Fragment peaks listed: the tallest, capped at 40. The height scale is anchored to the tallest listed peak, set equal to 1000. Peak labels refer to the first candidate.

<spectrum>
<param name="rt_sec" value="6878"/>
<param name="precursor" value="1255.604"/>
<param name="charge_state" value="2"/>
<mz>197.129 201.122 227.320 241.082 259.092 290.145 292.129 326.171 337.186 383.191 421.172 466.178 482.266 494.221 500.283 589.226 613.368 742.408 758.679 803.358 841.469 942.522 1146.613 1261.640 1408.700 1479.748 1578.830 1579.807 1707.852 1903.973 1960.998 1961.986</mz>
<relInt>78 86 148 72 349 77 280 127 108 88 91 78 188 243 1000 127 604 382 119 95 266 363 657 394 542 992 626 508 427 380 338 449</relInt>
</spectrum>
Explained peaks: 290.15 = y2, 500.28 = y4, 613.37 = y5, 742.41 = y6, 841.47 = y7, 942.52 = y8, 1146.61 = y10, 1261.64 = y11, 1408.70 = y12, 1479.75 = y13, 1578.83 = y14, 1707.85 = y15, 1903.97 = y17, 1961.00 = y18, 259.09 = b2, 803.36 = b7, 482.27 = y4-H2O, 241.08 = b2-H2O, 589.23 = b5-H2O, 197.13 = internal PV, 201.12 = internal TV, 292.13 = internal YQ, 326.17 = internal PVE, 383.19 = internal GPVE, 421.17 = internal EYQ, 1961.99 = y18 M+1
ID: EEYQGPVEVAFDGFTVELPLRD (prob. 0.99)
PTMs: none | Chemical formula: C114H168N26O38 | Monoisotopic mass: 2509.2013 Da | Share of listed intensity explained: 88% | Cleavages seen: 15 of 21 | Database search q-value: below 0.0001 | From protein: Ribonuclease Z (rnz, Q1DEJ2) | Protein positions: 286-307 | Organism: Myxococcus xanthus | Neutral mass: 2509.193 Da | Stretches of unproven order: Y3-Q4, P6-V7, G13-F14, P19-L20, R21-D22

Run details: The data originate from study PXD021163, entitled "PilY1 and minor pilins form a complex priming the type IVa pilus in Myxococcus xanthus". Biological source: Myxococcus xanthus DK 1622. The sample: strain: DK1622 derivative. Digestion enzyme: trypsin. Acquired on Q Exactive.